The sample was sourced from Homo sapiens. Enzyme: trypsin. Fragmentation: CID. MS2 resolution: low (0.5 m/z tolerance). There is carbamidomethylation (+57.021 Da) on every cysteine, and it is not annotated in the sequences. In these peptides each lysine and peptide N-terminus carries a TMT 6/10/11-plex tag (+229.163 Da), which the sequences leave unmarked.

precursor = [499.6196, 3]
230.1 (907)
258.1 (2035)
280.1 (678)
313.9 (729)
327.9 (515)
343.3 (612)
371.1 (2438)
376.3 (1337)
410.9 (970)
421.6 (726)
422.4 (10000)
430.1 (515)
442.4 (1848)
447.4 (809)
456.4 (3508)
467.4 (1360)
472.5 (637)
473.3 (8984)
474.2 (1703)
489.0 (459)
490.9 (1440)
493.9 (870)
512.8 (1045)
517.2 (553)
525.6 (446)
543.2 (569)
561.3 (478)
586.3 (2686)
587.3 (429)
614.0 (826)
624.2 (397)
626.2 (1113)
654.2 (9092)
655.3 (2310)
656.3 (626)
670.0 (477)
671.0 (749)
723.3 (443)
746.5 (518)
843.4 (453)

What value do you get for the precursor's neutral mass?
The neutral mass is 1495.837 Da, from (m/z − 1.00728) × 3.

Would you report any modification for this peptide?
Nope.

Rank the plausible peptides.
TWHPCLPK
Probability: 99%
Also possible: none found

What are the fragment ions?
422.4 y5++; 654.2 b3; 473.3 y2; 456.4 b5++; 586.3 y3; 655.3 b3 M+1; 474.2 y2 M+1; 490.9 y6++; 376.3 y1 or b4++; 626.2 a3; 512.8 b6++; 493.9 p-H2O+++; 447.4 b5-H2O++; 517.2 b2; 746.5 y4; 561.3 b7++; 843.4 y5; 587.3 y3 M+1

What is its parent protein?
Phospholipid scramblase 1 (PLSCR1, O15162), residues 209 to 216.

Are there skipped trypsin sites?
Count: 0.

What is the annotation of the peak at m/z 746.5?
That peak, m/z 746.5, is y4: the last 4 residues (CLPK), charge 1+.

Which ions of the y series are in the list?
y2, y3, y4, y5 and y6.